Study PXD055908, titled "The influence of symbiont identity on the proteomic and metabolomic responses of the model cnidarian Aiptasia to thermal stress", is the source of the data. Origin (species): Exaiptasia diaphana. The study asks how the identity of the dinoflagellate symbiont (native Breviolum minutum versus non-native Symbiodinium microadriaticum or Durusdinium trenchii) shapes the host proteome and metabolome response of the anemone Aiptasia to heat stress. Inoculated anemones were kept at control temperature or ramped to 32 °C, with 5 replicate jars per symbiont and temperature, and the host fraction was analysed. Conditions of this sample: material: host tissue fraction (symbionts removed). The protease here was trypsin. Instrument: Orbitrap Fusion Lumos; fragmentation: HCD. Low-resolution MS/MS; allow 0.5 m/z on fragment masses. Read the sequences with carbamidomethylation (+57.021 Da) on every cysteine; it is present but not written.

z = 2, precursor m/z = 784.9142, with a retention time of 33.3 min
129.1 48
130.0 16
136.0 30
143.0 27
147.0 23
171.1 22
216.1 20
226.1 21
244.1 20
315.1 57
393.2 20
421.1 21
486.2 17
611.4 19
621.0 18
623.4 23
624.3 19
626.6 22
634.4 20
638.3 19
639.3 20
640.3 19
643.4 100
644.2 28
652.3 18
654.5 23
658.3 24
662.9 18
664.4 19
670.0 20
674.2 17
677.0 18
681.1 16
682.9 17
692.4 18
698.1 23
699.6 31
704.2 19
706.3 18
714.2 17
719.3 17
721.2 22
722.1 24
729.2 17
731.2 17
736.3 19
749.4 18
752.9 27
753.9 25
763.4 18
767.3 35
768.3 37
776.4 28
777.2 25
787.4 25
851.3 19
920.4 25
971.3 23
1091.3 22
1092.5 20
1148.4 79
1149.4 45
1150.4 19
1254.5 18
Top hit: AVIHGGGTINYGNPAK - 99%
Modified residues: none
Elemental formula: C69H109N21O21
Matched intensity: 38%
Cleavages seen: 9 of 15
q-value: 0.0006
Protein match: Ig-like domain-containing protein (A0A913Y7Q2)
Taxon: Exaiptasia diaphana
Measured neutral mass: 1567.814 Da
Matched peaks: 643.4 y13++, 1148.4 y12+, 315.1 y3+, 129.1 y1-H2O+, 1149.4 y12+ isotope, 699.6 y14++, 136.0 imm. Y, 143.0 a2+, 920.4 b10+, 147.0 y1+, 171.1 b2+, 421.1 b4+, 393.2 a4+, 763.4 y7+, 749.4 y15++, 1254.5 b13+, 486.2 y5+